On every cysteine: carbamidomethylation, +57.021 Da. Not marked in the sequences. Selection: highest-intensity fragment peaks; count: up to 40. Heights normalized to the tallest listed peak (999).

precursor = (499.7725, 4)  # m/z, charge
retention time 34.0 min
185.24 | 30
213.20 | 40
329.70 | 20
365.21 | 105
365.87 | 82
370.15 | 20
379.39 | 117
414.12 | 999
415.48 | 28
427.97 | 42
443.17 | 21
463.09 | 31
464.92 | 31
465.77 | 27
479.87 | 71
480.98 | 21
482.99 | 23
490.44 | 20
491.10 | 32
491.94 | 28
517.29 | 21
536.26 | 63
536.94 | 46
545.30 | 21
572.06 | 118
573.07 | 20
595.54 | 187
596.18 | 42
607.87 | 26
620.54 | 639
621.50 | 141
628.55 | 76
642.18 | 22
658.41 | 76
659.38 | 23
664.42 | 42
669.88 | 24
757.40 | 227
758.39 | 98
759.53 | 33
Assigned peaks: 536.26: y8^2, 572.06: y9^2 +A, 620.54: y10^2 +P, 414.12: y10^3, 669.88: y11^2 +V, 595.54: y15^3, 213.20: b2 +LV, 658.41: b6, 757.40: b7 +V, 379.39: b7^2, 427.97: b8^2 +P, 185.24: a2, 659.38: b6 M+1, 758.39: b7 M+1
Candidate sequences:
- LVDKSDVPALQNCPQRR (50%)
- IVDKSDVPALQNCPQRR (50%)
The sequence fits with Ile and with Leu.

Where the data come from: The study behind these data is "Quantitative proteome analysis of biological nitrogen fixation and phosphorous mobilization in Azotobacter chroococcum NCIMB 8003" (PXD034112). Experimental condition: organism: Azotobacter chroococcum; strain: NCIMB 8003; material: cells. The sample was digested using trypsin. Fragmentation was carried out by CID, with Orbitrap Fusion as the instrument. Low-resolution MS/MS; allow 0.5 m/z on fragment masses.